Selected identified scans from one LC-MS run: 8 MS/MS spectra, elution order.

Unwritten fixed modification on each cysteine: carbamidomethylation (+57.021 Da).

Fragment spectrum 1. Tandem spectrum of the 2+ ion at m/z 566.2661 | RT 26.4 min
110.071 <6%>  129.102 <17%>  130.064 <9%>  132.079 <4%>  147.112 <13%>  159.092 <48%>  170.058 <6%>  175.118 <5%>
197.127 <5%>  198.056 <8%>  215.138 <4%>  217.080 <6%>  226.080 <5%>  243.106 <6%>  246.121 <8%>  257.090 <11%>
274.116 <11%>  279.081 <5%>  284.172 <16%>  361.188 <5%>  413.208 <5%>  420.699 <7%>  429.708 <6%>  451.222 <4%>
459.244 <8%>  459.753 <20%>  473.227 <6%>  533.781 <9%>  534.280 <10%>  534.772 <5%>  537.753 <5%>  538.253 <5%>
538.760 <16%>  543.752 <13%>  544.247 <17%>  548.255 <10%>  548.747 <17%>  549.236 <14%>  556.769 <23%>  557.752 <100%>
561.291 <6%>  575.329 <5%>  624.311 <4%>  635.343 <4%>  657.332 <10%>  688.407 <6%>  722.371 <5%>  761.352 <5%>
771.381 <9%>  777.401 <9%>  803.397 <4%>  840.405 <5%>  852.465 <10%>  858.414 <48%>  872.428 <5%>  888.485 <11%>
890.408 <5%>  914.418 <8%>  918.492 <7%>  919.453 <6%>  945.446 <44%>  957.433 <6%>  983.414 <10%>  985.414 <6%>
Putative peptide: WSSNLMEHK - 99%
Modifications: none
Monoisotopic mass: 1130.5179 Da
Mass error: -0.2 ppm
Identified fragments: 110.071 = imm H; 129.102 = y1-H2O; 147.112 = y1; 159.092 = imm W; 246.121 = a2; 274.116 = b2; 284.172 = y2; 413.208 = y3; 420.699 = y7-H2O++; 429.708 = y7++; 473.227 = y8++; 544.247 = y4; 557.752 = prec-NH3++; 657.332 = y5; 771.381 = y6; 840.405 = y7-H2O; 858.414 = y7; 945.446 = y8; 985.414 = b8

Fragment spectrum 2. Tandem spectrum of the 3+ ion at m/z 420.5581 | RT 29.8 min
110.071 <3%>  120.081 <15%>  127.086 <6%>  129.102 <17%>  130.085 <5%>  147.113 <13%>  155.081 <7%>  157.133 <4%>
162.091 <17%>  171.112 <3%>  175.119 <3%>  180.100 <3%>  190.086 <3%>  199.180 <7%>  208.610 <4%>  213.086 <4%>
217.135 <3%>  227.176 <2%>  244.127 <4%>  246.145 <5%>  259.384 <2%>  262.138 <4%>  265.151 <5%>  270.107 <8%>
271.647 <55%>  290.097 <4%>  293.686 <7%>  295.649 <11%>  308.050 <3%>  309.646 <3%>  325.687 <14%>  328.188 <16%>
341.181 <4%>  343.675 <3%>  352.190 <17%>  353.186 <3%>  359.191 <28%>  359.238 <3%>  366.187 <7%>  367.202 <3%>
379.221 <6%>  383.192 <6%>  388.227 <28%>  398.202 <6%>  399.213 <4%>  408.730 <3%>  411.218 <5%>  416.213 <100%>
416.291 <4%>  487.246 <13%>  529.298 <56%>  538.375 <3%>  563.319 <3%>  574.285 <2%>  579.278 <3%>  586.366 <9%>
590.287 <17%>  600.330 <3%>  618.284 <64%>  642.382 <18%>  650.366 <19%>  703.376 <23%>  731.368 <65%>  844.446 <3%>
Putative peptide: LRCGMLIGPDK - 99%
Modifications: only the fixed ones
Monoisotopic mass: 1258.6526 Da
Mass error: -0.1 ppm
Identified fragments: 127.086 = b2-NH3++; 129.102 = y1-H2O; 130.085 = y1-NH3; 147.113 = y1; 155.081 = int GP; 171.112 = int IG; 180.100 = y3++; 199.180 = int LI-CO; 208.610 = y4++; 213.086 = int PD; 227.176 = int LI; 244.127 = b4++; 262.138 = y2; 265.151 = y5++; 270.107 = int GPD; 309.646 = b5++; 341.181 = y3-H2O; 359.191 = y3; 366.187 = b6++; 383.192 = int IGPD; 398.202 = y4-H2O; 416.213 = y4; 487.246 = b4; 529.298 = y5; 590.287 = a5; 618.284 = b5; 642.382 = y6; 703.376 = a6; 731.368 = b6; 844.446 = b7

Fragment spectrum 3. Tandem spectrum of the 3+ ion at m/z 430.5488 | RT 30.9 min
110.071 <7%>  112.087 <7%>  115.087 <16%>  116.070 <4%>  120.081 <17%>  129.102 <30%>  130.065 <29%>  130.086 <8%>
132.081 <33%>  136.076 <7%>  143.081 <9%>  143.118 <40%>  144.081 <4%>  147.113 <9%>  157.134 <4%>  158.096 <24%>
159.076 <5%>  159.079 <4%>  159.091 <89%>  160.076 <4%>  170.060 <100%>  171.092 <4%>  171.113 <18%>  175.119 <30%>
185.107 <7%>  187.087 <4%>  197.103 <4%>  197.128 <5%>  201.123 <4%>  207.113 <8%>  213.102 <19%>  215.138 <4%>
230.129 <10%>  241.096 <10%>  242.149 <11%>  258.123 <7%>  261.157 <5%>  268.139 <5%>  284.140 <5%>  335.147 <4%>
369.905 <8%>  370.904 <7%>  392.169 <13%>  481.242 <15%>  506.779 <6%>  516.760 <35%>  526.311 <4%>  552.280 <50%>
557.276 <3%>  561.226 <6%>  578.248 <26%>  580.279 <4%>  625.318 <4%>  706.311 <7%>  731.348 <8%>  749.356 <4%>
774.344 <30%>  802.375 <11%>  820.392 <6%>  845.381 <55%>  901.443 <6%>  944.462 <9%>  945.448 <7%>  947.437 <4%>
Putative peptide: WAAVAGRWGCR - 99%
Modifications: only the fixed ones
Monoisotopic mass: 1288.6247 Da
Mass error: -0.1 ppm
Identified fragments: 112.087 = imm R-NH3; 115.087 = int AA-CO; 143.081 = int AA; 143.118 = int AV-CO; 159.091 = imm W; 171.113 = int AV; 175.119 = y1; 230.129 = a2; 242.149 = int AAV; 258.123 = b2; 335.147 = y2; 392.169 = y3; 481.242 = y8++; 516.760 = y9++; 552.280 = y10++; 561.226 = y4-NH3; 578.248 = y4; 774.344 = y6-NH3; 845.381 = y7-NH3

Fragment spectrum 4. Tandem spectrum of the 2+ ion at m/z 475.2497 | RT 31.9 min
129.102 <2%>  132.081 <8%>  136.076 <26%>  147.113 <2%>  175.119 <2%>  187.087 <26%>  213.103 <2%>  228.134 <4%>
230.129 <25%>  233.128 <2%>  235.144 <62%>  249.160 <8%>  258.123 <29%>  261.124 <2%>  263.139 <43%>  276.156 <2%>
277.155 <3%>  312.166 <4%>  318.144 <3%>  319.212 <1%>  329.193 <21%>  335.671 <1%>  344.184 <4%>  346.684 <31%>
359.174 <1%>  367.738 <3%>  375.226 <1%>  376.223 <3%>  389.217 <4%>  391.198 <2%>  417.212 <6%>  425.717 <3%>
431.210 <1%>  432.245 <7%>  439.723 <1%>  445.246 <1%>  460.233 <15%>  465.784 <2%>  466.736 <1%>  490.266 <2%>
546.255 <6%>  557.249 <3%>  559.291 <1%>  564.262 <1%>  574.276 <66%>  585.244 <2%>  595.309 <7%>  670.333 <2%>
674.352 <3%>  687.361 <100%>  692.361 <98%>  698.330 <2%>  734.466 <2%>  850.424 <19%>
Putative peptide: VYINMPGR - 99%
Modifications: none
Monoisotopic mass: 948.4851 Da
Mass error: -0.3 ppm
Identified fragments: 136.076 = imm Y; 175.119 = y1; 228.134 = int IN; 235.144 = a2; 249.160 = int YI-CO; 263.139 = b2; 277.155 = int YI; 312.166 = y3-NH3; 329.193 = y3; 335.671 = y6-NH3++; 344.184 = y6++; 359.174 = int INM; 376.223 = b3; 391.198 = int YIN; 425.717 = y7++; 460.233 = y4; 466.736 = prec-NH3++; 490.266 = b4; 557.249 = y5-NH3; 574.276 = y5; 670.333 = y6-NH3; 687.361 = y6; 850.424 = y7
Another precursor seems to contribute: AWPYGVEK [z=2] - 147.113 = y1; 258.123 = b2; 276.156 = y2; 375.226 = y3; 432.245 = y4; 595.309 = y5; 692.361 = y6

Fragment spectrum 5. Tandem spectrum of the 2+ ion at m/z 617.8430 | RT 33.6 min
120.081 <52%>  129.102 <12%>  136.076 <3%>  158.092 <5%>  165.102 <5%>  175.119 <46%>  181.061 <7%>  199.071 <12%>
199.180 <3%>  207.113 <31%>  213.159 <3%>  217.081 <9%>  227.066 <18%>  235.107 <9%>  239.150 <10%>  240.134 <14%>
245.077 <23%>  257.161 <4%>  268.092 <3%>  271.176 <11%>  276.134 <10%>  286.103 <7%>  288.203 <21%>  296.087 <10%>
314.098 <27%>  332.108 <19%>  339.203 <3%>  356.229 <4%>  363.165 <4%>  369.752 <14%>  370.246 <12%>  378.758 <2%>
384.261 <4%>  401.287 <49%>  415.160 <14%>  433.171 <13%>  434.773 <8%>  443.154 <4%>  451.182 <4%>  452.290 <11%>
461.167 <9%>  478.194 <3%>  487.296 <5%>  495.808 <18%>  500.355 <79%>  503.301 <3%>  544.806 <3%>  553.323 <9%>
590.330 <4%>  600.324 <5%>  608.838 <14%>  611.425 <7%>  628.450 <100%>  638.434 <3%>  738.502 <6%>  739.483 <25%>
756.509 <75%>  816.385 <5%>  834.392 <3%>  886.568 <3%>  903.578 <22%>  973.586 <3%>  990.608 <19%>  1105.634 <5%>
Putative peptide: EDSFQKVILR - 99%
Modifications: none
Monoisotopic mass: 1233.6717 Da
Mass error: -0.2 ppm
Identified fragments: 120.081 = imm F; 158.092 = y1-NH3; 175.119 = y1; 207.113 = int SF-CO; 213.159 = int VI; 217.081 = a2; 227.066 = b2-H2O; 235.107 = int SF; 245.077 = b2; 257.161 = int QK; 271.176 = y2-NH3; 276.134 = int FQ; 288.203 = y2; 314.098 = b3-H2O; 332.108 = b3; 356.229 = int QKV; 363.165 = int SFQ; 370.246 = y6-NH3++; 378.758 = y6++; 384.261 = y3-NH3; 401.287 = y3; 452.290 = y7++; 461.167 = b4-H2O; 478.194 = int DSFQ; 487.296 = y8-NH3++; 495.808 = y8++; 500.355 = y4; 503.301 = int FQKV; 544.806 = y9-NH3++; 553.323 = y9++; 608.838 = prec-H2O++; 611.425 = y5-NH3; 628.450 = y5; 739.483 = y6-NH3; 756.509 = y6; 816.385 = b7-H2O; 834.392 = b7; 903.578 = y7; 973.586 = y8-NH3; 990.608 = y8; 1105.634 = y9

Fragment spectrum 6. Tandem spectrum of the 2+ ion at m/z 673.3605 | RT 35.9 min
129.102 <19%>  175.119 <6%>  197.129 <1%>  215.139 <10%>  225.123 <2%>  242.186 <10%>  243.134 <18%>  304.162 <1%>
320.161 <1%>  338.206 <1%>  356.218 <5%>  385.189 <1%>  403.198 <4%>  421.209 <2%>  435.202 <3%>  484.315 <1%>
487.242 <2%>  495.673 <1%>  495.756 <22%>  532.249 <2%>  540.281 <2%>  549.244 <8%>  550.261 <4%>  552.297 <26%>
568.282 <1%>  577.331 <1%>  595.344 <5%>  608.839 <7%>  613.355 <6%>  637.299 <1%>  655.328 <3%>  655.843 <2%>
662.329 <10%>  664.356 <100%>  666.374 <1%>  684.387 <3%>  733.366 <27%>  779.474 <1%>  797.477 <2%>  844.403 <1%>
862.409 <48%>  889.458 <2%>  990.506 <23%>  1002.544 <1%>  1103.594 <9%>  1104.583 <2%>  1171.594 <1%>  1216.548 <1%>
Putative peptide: ELLKEALNMER - 99%
Modifications: none
Monoisotopic mass: 1344.7071 Da
Mass error: -0.5 ppm
Identified fragments: 175.119 = y1; 215.139 = a2; 225.123 = b2-H2O; 242.186 = int LK; 243.134 = b2; 304.162 = y2; 338.206 = b3-H2O; 356.218 = b3; 435.202 = y3; 484.315 = b4; 487.242 = y8-NH3++; 495.756 = y8++; 549.244 = y4; 552.297 = y9++; 595.344 = b5-H2O; 608.839 = y10++; 613.355 = b5; 662.329 = y5; 664.356 = prec-H2O++; 684.387 = b6; 733.366 = y6; 797.477 = b7; 844.403 = y7-H2O; 862.409 = y7; 990.506 = y8; 1103.594 = y9; 1171.594 = b10

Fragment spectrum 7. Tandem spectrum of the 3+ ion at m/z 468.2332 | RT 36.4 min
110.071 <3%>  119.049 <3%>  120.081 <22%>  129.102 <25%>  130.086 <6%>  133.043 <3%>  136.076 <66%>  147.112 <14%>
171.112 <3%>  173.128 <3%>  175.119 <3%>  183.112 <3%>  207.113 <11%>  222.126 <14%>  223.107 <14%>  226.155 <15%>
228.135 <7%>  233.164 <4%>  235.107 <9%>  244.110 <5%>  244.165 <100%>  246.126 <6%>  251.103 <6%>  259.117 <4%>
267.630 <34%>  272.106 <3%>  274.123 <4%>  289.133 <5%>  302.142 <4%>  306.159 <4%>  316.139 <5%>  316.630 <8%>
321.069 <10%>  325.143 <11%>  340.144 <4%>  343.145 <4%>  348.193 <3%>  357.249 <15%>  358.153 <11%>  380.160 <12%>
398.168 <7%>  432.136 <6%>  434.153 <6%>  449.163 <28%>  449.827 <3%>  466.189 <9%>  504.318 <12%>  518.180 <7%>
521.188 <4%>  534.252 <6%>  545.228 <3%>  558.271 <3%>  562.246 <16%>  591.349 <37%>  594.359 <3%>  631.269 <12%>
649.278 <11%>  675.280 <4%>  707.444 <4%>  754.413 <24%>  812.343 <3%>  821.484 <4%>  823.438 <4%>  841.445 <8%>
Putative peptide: KCCISYSFLPK - 99%
Modifications: only the fixed ones
Monoisotopic mass: 1401.6785 Da
Mass error: -0.5 ppm
Identified fragments: 120.081 = imm F; 129.102 = y1-H2O; 130.086 = y1-NH3; 133.043 = imm C(cam); 136.076 = imm Y; 147.112 = y1; 207.113 = int SF-CO; 223.107 = int SY-CO; 226.155 = y2-H2O; 235.107 = int SF; 244.165 = y2; 246.126 = int CI-CO; 251.103 = int SY; 272.106 = b2-NH3; 274.123 = int CI; 289.133 = b2; 316.139 = b5-H2O++; 316.630 = b5-NH3++; 321.069 = int CC; 325.143 = b5++; 348.193 = int SFL; 357.249 = y3; 380.160 = int YSF-H2O; 398.168 = int YSF; 432.136 = b3-NH3; 434.153 = int CCI; 449.163 = b3; 504.318 = y4; 534.252 = a4; 562.246 = b4; 591.349 = y5; 631.269 = b5-H2O; 649.278 = b5; 754.413 = y6; 812.343 = b6; 823.438 = y7-H2O; 841.445 = y7

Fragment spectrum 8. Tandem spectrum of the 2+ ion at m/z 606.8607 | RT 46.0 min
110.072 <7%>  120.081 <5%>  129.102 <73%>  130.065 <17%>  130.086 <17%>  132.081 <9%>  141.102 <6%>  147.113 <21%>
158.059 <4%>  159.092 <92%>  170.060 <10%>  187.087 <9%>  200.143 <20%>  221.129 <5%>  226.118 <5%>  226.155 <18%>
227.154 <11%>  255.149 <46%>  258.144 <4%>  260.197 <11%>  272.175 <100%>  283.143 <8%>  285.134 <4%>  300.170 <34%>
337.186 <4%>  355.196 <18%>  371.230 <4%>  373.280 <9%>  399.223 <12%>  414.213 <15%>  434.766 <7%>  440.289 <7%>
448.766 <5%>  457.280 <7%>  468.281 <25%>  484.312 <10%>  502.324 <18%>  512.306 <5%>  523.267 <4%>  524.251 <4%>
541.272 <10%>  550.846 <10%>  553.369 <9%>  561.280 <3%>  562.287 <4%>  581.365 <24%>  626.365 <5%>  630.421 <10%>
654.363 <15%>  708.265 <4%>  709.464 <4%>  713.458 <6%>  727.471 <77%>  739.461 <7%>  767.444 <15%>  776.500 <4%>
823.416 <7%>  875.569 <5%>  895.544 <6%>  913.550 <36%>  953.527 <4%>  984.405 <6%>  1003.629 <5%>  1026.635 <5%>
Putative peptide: WLWPKEILK - 99%
Modifications: none
Monoisotopic mass: 1211.7067 Da
Mass error: +0.1 ppm
Identified fragments: 129.102 = y1-H2O; 130.086 = y1-NH3; 147.113 = y1; 159.092 = imm W; 226.155 = int PK; 258.144 = int KE; 260.197 = y2; 272.175 = a2; 300.170 = b2; 337.186 = int PKE-H2O; 355.196 = int PKE; 371.230 = int KEI; 373.280 = y3; 448.766 = y7-NH3++; 457.280 = y7++; 468.281 = int PKEI; 484.312 = y4-H2O; 502.324 = y4; 581.365 = int PKEIL; 630.421 = y5; 709.464 = y6-H2O; 727.471 = y6; 823.416 = b6-NH3; 895.544 = y7-H2O; 913.550 = y7; 953.527 = b7; 1026.635 = y8

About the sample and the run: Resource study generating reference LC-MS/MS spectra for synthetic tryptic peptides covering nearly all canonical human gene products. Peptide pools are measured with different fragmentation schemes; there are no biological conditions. Experimental condition: run type: standard. The fragments were produced by HCD. The peptides are synthetic standards.